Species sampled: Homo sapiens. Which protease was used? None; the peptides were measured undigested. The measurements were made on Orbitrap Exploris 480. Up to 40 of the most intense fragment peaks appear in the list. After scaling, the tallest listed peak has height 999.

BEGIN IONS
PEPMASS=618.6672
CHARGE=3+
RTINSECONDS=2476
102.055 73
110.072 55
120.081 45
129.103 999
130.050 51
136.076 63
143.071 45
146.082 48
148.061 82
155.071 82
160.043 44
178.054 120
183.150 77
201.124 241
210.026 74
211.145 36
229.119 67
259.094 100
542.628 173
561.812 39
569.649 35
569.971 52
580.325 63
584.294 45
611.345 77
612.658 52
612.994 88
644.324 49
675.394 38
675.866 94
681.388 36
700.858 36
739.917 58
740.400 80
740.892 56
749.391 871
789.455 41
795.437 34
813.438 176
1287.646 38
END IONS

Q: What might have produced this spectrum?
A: DIKPIWQRPSKEVEE, 0.99

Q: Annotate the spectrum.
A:
- 148.061: y(1)
- 1287.646: y(10)
- 644.324: y(10)^2
- 700.858: y(11)^2
- 749.391: y(12)^2
- 813.438: y(13)^2
- 542.628: y(13)^3
- 580.325: y(14)^3
- 229.119: b(2)
- 611.345: b(10)^2
- 675.394: b(11)^2
- 739.917: b(12)^2
- 789.455: b(13)^2
- 130.050: y(1)-H2O
- 259.094: y(2)-H2O
- 740.400: y(12)-H2O^2
- 740.892: y(12)-NH3^2
- 201.124: a(2)
- 612.658: precursor-H2O^3
- 612.994: precursor-NH3^3
- 183.150: int PI-CO
- 211.145: int PI
- 681.388: int PIWQR
- 102.055: imm. E